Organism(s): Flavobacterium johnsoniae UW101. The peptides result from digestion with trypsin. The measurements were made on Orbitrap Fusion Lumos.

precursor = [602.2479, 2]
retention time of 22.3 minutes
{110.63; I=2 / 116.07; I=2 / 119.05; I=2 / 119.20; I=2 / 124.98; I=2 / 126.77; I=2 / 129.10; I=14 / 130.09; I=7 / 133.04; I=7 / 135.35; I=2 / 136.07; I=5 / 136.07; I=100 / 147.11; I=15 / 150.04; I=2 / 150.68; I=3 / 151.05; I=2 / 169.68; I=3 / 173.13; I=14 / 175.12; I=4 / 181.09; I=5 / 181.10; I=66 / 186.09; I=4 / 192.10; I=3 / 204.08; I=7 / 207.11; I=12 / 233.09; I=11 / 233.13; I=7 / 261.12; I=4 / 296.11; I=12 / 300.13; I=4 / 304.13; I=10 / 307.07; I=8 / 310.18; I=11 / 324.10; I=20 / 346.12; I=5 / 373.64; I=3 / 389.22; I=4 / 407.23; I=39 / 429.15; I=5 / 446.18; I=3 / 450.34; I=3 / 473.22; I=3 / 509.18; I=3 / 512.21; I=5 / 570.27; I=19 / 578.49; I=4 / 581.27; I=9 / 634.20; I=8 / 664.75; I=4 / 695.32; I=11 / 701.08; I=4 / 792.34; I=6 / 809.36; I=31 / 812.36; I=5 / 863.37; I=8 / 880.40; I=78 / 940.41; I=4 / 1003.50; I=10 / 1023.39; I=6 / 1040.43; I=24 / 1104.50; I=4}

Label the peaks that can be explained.
147.11: y1; 310.18: y2; 407.23: y3; 581.27: y4; 695.32: y5; 809.36: y6; 880.40: y7; 1040.43: y8; 324.10: b2; 509.18: b4; 129.10: y1-H2O; 130.09: y1-NH3; 389.22: y3-H2O; 792.34: y6-NH3; 863.37: y7-NH3; 1023.39: y8-NH3; 512.21: y8-NH3^2; 296.11: a2; 186.09: internal-AN; 233.13: internal-PY-CO; 261.12: internal-PY; 300.13: internal-ANN; 346.12: internal-C(+57.02)AN; 133.04: immonium C(cam); 136.07: immonium Y

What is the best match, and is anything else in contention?
YC(+57.02)ANNC(+71.04)PYK 0.90

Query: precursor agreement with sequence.
Compared with the calculated m/z (602.2497), the error amounts to -3.0 ppm.

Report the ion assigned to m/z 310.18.
The annotation at m/z 310.18 is y2, which stands for the last 2 residues (YK), charge 1+.

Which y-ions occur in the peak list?
y1, y2, y3, y4, y5, y6, y7 and y8.